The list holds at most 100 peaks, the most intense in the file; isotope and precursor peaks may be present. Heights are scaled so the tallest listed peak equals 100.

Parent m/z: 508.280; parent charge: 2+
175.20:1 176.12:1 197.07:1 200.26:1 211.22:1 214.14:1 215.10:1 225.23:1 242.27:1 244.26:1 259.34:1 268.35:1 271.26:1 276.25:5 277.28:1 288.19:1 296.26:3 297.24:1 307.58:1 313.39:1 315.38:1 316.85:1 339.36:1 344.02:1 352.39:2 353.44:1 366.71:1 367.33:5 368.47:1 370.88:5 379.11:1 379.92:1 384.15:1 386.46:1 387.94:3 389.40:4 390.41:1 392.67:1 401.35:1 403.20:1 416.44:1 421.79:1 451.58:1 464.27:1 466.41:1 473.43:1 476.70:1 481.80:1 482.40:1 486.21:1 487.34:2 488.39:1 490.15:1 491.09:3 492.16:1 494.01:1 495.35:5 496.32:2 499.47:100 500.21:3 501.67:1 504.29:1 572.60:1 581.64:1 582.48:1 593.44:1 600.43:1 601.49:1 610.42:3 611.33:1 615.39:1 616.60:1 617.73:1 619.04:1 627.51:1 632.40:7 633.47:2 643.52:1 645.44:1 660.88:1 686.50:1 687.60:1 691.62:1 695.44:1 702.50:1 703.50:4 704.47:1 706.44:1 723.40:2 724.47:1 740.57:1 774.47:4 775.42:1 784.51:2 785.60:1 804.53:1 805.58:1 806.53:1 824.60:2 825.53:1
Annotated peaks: 276.25 is y2 +TR, 389.40 is y3 +I, 632.40 is y5 +QD, 703.50 is y6 +A, 774.47 is y7 +A, 387.94 is y7++, 296.26 is b3-NH3, 367.33 is b4-NH3, 495.35 is b5-NH3, 610.42 is b6-NH3, 723.40 is b7-NH3, 499.47 is prec-H2O++, 368.47 is b4-NH3 isotope, 390.41 is y3 isotope, 496.32 is b5-NH3 isotope, 611.33 is b6-NH3 isotope, 633.47 is y5 isotope, 704.47 is y6 isotope, 724.47 is b7-NH3 isotope, 775.42 is y7 isotope
Assignment: QLAAQDITR [high, 99%]
Backbone bonds with an ion: 5 of 8
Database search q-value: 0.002
Order not fixed by the main ion series: Q1-L2, Q5-D6, T8-R9

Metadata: Species listed for the study: Bathymodiolus thermophilus and Bathymodiolus azoricus. Experimental condition: material: gill tissue. Proteolysis: trypsin. Fragment masses are of low resolution, good to about 0.5 m/z.